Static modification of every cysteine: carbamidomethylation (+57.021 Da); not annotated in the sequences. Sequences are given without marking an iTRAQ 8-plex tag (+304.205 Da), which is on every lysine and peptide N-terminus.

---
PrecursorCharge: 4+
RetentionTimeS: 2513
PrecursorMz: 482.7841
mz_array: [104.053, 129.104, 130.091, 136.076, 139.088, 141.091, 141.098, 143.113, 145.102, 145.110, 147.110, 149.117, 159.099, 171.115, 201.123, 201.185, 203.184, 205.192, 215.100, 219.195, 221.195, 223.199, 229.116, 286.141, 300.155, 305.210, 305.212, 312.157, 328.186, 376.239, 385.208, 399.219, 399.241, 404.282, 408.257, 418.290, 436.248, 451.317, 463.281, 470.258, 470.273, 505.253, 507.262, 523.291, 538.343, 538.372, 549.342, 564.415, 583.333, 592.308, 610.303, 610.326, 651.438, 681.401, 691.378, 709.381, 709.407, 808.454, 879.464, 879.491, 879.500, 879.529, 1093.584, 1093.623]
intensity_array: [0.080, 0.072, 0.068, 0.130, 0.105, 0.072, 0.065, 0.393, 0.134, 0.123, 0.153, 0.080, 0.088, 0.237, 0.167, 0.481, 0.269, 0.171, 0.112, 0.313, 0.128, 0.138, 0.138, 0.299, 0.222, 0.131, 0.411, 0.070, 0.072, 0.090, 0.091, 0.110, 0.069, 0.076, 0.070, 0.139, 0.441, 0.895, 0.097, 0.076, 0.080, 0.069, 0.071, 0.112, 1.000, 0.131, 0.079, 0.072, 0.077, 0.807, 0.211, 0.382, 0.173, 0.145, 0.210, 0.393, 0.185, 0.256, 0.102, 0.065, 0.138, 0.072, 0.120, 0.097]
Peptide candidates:
- MSSVVAVDLAISK, probability 90%
Precursor mass error: -10.4 ppm
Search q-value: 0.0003
Observed mass: 1927.107 Da
Assigned peaks: y2 at 538.343, y1 at 451.317, b3-H2O at 592.308, b1 at 436.248, whole tag at 305.212, b4 at 709.381, b3 at 610.326, internal AVD at 286.141, b5 at 808.454, internal DLA at 300.155, b4-H2O at 691.378, y3 at 651.438, internal IS at 201.123, internal DL at 229.116, b8 at 1093.584, b2 at 523.291, internal VAVD at 385.208, imm(M) at 104.053, internal VDL at 328.186, a1 at 408.257, b6 at 879.491

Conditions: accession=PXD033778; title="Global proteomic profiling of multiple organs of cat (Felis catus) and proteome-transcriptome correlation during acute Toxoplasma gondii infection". This one is from Felis catus. Enzymatic digestion was performed using trypsin. Mass spectrometer: TripleTOF 5600.